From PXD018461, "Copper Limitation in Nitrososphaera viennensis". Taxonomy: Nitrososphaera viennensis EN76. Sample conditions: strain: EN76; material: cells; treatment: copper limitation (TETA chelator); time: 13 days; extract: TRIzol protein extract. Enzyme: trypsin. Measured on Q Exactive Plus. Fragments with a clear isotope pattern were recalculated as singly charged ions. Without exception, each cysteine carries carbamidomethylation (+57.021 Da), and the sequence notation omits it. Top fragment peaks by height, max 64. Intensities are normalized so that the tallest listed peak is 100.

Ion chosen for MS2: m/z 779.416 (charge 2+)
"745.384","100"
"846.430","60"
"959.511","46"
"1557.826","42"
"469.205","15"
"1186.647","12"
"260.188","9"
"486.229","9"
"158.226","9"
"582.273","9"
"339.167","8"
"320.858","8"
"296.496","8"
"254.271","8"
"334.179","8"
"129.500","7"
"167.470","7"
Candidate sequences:
1. SGVQNLLTPEESRK [90%]
Monoisotopic mass: 1556.8158 Da; Backbone bonds with an ion: 5 of 13; Protein match: Uncharacterized protein (NVIE_003470, A0A060HG21); Location: 12-25; Neutral mass: 1556.817 Da; Residues the ladder does not order: S1-Q4, P9-K14
Fragment ions:
"745.384","100" [y6]
"846.430","60" [y7]
"959.511","46" [y8]
"1557.826","42" [parent]
"469.205","15" [b5-NH3]
"1186.647","12" [y10]
"260.188","9" [n/a]
"486.229","9" [b5]
"158.226","9" [n/a]
"582.273","9" [n/a]
"339.167","8" [n/a]
"320.858","8" [n/a]
"296.496","8" [n/a]
"254.271","8" [n/a]
"334.179","8" [n/a]
"129.500","7" [n/a]
"167.470","7" [n/a]